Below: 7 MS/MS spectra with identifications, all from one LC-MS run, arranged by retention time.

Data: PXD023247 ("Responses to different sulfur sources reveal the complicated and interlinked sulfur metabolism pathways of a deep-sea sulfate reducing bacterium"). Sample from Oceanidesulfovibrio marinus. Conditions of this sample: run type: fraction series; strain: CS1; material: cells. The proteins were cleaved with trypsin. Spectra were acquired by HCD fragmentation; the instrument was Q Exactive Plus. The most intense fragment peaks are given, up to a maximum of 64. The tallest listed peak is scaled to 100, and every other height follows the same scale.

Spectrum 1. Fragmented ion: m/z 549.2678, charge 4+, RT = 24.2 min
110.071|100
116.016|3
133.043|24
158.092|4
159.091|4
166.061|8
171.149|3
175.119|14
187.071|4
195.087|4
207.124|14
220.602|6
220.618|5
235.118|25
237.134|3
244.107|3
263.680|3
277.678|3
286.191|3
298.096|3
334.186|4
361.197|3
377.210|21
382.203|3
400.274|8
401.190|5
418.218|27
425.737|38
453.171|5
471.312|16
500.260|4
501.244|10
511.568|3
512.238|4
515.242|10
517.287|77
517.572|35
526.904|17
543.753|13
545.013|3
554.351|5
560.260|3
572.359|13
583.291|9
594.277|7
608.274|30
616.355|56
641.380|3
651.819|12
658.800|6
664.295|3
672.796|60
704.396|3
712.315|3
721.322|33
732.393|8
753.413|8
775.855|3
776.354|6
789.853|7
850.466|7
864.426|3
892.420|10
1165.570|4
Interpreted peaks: 175.119 is y1 +R; 361.197 is y2 +W; 418.218 is y3 +G; 517.287 is y4 +V; 616.355 is y5 +V; 753.413 is y6 +H; 377.210 is y6^2+; 850.466 is y7 +P; 425.737 is y7^2+; 1165.570 is y10 +GEE; 583.291 is y10^2+; 651.819 is y11^2+ +H; 400.274 is b2 +[+229.1629]-GL; 471.312 is b3 +A; 572.359 is b4 +T; 732.393 is b5 +C[+57.0215]; 892.420 is b6 +C[+57.0215]; 515.242 is b7^2+ +H; 543.753 is b8^2+ +G; 608.274 is b9^2+ +E; 672.796 is b10^2+ +E; 721.322 is b11^2+ +P; 789.853 is b12^2+ +H; 526.904 is b12^3+; 158.092 is y1-NH3; 401.190 is y3-NH3; 500.260 is y4-NH3; 554.351 is b4-H2O; 712.315 is b11-H2O^2+; 704.396 is a5; 864.426 is a6; 545.013 is precursor-NH3^4+; 187.071 is internal GE; 195.087 is internal HG; 207.124 is internal PH-CO; 235.118 is internal PH; 237.134 is internal HV; 244.107 is internal GW; 298.096 is internal C[+57.0215]H; 334.186 is internal PHV; 453.171 is internal HGEE; 110.071 is H immonium; 133.043 is C(cam) immonium; 159.091 is W immonium
Peptide matches:
  [+229.1629]-GLATC[+57.0215]C[+57.0215]HGEEPHVVGWR (prob. 0.99)
Precursor error: +0.5 ppm | Bond coverage: 15 of 16 | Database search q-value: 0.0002

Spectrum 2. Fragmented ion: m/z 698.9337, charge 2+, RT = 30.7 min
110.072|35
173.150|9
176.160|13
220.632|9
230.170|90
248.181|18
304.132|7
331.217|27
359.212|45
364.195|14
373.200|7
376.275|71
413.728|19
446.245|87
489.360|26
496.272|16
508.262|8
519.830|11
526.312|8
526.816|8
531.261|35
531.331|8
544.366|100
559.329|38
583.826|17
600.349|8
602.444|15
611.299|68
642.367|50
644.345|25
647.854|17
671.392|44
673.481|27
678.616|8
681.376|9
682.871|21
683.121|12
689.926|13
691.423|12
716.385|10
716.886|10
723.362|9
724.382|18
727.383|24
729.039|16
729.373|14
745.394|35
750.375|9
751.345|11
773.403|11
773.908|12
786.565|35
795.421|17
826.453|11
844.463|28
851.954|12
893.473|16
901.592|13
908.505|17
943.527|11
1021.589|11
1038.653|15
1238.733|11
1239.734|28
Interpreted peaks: 376.275 is y1 +K[+229.1629]; 489.360 is y2 +L; 602.444 is y3 +L; 673.481 is y4 +A; 786.565 is y5 +I; 901.592 is y6 +D; 1038.653 is y7 +H; 519.830 is y7^2+; 359.212 is b1 +[+229.1629]-E; 496.272 is b2 +H; 611.299 is b3 +D; 724.382 is b4 +I; 795.421 is b5 +A; 908.505 is b6 +L; 1021.589 is b7 +L; 331.217 is a1; 689.926 is precursor-H2O^2+; 110.072 is H immonium; 230.170 is cleaved tag
Peptide matches:
  [+229.1629]-EHDIALLK[+229.1629] (prob. 0.99)
Precursor error: +2.6 ppm | Bond coverage: 7 of 7 | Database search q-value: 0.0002 | Protein: Serine protease (DQK91_16920, A0A6P1ZEB2) | Organism: Oceanidesulfovibrio marinus

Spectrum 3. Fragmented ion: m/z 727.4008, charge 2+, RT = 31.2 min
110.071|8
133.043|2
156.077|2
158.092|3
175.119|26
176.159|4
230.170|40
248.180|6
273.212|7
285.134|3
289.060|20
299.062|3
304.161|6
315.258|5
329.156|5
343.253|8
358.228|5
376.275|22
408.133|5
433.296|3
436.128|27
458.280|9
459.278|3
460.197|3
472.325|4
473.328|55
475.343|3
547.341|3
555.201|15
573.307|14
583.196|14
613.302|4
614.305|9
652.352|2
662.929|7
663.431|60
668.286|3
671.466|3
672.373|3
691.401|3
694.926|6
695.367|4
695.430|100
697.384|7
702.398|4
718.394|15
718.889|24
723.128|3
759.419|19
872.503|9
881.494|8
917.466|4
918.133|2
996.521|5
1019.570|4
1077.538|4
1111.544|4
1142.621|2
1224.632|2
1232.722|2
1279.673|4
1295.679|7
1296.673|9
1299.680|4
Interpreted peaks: 175.119 is y1 +R; 881.494 is y8; 996.521 is y9 +D; 1111.544 is y10 +D; 343.253 is b1 +[+229.1629]-L; 458.280 is b2 +D; 573.307 is b3 +D; 672.373 is b4 +V; 1142.621 is b9; 1279.673 is b10 +H; 158.092 is y1-NH3; 315.258 is a1; 718.394 is precursor-H2O^2+; 718.889 is precursor-NH3^2+; 110.071 is H immonium; 230.170 is cleaved tag
Peptide matches:
  [+229.1629]-LDDVINVSGHR (prob. 0.99)
Precursor error: -1.2 ppm | Bond coverage: 6 of 10 | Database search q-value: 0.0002 | Protein: Acetyl-coenzyme A synthetase (acs, A0ABX6NI47) | Organism: Oceanidesulfovibrio marinus

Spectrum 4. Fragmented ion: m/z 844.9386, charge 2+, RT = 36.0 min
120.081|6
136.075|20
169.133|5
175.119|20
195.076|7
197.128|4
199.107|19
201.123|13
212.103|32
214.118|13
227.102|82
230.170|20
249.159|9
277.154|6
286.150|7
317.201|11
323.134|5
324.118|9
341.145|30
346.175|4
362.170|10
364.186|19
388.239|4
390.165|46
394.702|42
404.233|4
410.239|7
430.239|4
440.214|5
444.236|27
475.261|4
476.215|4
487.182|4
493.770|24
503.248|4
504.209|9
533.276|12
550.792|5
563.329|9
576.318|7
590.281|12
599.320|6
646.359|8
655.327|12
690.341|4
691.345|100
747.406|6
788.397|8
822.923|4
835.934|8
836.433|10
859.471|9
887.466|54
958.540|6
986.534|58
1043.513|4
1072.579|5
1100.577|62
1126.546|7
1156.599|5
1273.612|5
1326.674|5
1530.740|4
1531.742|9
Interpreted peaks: 175.119 is y1 +R; 563.329 is y4 +FIQ; 1043.513 is y8; 1156.599 is y9 +L; 317.201 is b1 +[+229.1629]-S; 404.233 is b2 +S; 533.276 is b3 +E; 646.359 is b4 +L; 747.406 is b5 +T; 1126.546 is b8 +YSE; 1273.612 is b9 +F; 286.150 is y2-NH3; 835.934 is precursor-H2O^2+; 120.081 is F immonium; 136.075 is Y immonium; 230.170 is cleaved tag; 836.433 is precursor-H2O^2+ iso1
Peptide matches:
  [+229.1629]-SSELTYSEFIQR (prob. 0.90)
Precursor error: +0.4 ppm | Bond coverage: 8 of 11 | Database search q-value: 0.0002 | Protein: ATP-dependent zinc metalloprotease FtsH (ftsH, A0ABX6NET4) | Organism: Oceanidesulfovibrio marinus

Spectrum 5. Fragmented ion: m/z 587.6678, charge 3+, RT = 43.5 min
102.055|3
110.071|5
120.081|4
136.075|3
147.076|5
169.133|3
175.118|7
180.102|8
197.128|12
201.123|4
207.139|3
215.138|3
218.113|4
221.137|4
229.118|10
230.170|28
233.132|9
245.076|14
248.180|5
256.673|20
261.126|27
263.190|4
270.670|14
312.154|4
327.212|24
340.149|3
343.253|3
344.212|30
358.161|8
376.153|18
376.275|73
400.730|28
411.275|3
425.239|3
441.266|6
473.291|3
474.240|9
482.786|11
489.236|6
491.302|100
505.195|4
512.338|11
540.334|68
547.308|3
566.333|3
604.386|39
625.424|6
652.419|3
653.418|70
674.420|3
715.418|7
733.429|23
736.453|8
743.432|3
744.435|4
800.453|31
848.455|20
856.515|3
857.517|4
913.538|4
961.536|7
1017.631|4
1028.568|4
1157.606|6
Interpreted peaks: 376.275 is y1 +K[+229.1629]; 491.302 is y2 +D; 604.386 is y3 +I; 733.429 is y4 +E; 848.455 is y5 +D; 961.536 is y6 +L; 344.212 is b1 +[+229.1629]-N; 441.266 is b2 +P; 540.334 is b3 +V; 653.418 is b4 +I; 800.453 is b5 +M[+15.9949]; 913.538 is b6 +L; 1028.568 is b7 +D; 1157.606 is b8 +E; 473.291 is y2-H2O; 715.418 is y4-H2O; 736.453 is b5-CH4SO; 512.338 is a3; 625.424 is a4; 566.333 is precursor-CH4SO^3+; 169.133 is internal PV-CO; 197.128 is internal PV; 201.123 is internal LD-CO; 229.118 is internal LD; 233.132 is internal IM[+15.9949]-CO; 245.076 is internal DE; 261.126 is internal IM[+15.9949]; 340.149 is internal LDE-H2O; 358.161 is internal LDE; 376.153 is internal M[+15.9949]LD; 489.236 is internal IM[+15.9949]LD; 505.195 is internal M[+15.9949]LDE; 102.055 is E immonium; 230.170 is cleaved tag
Peptide matches:
  [+229.1629]-NPVIM[+15.9949]LDEIDK[+229.1629] (prob. 0.99)
Precursor error: +1.1 ppm | Bond coverage: 10 of 10 | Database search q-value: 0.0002 | Protein: Lon protease (lon, A0A6P1ZFG2) | Organism: Oceanidesulfovibrio marinus

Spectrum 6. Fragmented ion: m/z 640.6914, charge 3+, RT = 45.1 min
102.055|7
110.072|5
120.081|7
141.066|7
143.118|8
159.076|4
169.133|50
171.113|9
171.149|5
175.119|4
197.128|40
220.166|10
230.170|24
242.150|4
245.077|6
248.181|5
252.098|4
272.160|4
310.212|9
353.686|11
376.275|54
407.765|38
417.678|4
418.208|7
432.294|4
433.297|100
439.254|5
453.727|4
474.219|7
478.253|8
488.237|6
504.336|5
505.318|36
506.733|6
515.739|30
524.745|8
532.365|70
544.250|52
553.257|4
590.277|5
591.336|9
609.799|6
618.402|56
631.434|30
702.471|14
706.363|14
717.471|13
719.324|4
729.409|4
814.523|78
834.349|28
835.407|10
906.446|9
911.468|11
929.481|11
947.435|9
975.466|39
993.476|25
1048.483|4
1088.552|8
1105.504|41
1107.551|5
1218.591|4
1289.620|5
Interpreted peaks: 376.275 is y1 +K[+229.1629]; 433.297 is y2 +G; 532.365 is y3 +V; 631.434 is y4 +V; 702.471 is y5 +A; 590.277 is b3 +[+229.1629]-MND; 719.324 is b4 +E; 834.349 is b5 +D; 947.435 is b6 +L; 1048.483 is b7 +T; 1105.504 is b8 +G; 1218.591 is b9 +L; 1289.620 is b10 +A; 242.150 is internal GLA; 272.160 is internal LTG; 102.055 is E immonium; 230.170 is cleaved tag
Peptide matches:
  [+229.1629]-MNDEDLTGLAVVGK[+229.1629] (prob. 0.99)
Precursor error: +4.4 ppm | Bond coverage: 11 of 13 | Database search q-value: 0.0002 | Protein: Acetoin utilization protein (DQK91_17245, A0A6P1ZGC8) | Organism: Oceanidesulfovibrio marinus

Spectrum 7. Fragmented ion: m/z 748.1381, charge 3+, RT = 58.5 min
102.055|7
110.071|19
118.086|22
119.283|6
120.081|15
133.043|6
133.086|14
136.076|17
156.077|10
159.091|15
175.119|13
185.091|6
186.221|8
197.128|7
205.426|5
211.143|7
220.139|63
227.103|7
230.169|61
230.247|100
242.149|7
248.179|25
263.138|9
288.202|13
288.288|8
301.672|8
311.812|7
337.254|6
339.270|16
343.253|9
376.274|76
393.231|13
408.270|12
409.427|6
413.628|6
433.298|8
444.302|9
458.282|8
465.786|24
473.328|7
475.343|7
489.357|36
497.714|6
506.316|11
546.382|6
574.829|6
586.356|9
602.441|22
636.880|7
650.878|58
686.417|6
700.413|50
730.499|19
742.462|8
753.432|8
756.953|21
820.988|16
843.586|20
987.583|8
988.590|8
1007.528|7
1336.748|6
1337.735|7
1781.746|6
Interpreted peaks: 376.274 is y1 +K[+229.1629]; 489.357 is y2 +L; 602.441 is y3 +L; 730.499 is y4 +Q; 843.586 is y5 +I; 408.270 is b3^2+ +[+229.1629]-K[+229.1629]ID; 465.786 is b4^2+ +D; 586.356 is b6^2+ +LQ; 650.878 is b7^2+ +E; 700.413 is b8^2+ +V; 756.953 is b9^2+ +I; 820.988 is b10^2+ +Q; 742.462 is precursor-NH3^3+; 102.055 is E immonium; 230.169 is cleaved tag
Peptide matches:
  [+229.1629]-K[+229.1629]IDDLQEVIQLLK[+229.1629] (prob. 0.99)
Precursor error: +0.4 ppm | Bond coverage: 9 of 12 | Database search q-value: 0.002 | Protein: Nucleotide-binding protein DQK91_17750 (DQK91_17750, A0A6P1ZDF2) | Organism: Oceanidesulfovibrio marinus